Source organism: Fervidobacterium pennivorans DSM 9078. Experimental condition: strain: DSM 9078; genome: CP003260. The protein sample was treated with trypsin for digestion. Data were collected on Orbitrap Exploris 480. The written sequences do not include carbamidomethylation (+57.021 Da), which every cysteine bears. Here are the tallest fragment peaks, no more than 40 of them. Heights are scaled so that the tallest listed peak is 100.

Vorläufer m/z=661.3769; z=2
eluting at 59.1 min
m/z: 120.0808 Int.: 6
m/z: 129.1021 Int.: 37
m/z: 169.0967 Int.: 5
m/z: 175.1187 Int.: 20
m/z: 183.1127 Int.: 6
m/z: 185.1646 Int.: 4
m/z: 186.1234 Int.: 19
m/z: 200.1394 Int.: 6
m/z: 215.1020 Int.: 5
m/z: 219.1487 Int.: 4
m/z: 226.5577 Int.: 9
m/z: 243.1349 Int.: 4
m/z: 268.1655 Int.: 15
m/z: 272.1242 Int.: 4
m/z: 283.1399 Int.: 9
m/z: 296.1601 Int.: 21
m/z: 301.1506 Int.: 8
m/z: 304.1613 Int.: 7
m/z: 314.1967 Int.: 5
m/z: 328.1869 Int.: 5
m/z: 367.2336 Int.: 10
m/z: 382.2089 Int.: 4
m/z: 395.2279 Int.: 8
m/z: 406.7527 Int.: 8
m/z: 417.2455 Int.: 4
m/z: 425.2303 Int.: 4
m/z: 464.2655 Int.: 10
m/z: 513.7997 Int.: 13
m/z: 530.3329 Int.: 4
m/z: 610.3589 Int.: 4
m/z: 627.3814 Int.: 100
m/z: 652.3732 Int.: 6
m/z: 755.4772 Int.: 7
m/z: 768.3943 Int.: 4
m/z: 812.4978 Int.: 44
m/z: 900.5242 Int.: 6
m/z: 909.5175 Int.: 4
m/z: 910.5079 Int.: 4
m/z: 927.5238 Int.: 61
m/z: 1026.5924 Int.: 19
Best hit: [Gln->pyro-Glu]-QAIVDGKPLIER (near certain)
PTMs: cyclisation to pyroglutamate on the N-terminus
Molecular formula: C59H100N16O18
Calculated mass: 1320.7402 Da
Precursor error: -0.7 ppm
Matched intensity: 78%
From protein: Ion-translocating oxidoreductase complex subunit C (rnfC, H9U9Z4)
Protein positions: 269-280
Stretches of unproven order: Q1-I3
Annotation: 175.1187 y1 | 186.1234 int GK | 215.1020 int VD | 243.1349 int IE | 268.1655 a3 | 272.1242 int VDG | 296.1601 b3 | 301.1506 int DGK | 304.1613 y2 | 328.1869 int IVD | 367.2336 a4 | 395.2279 b4 | 406.7527 y7²⁺ | 417.2455 y3 | 464.2655 y8²⁺ | 513.7997 y9²⁺ | 530.3329 y4 | 610.3589 y5-NH3 | 627.3814 y5 | 652.3732 precursor-H2O²⁺ | 755.4772 y6 | 812.4978 y7 | 909.5175 y8-H2O | 927.5238 y8 | 1026.5924 y9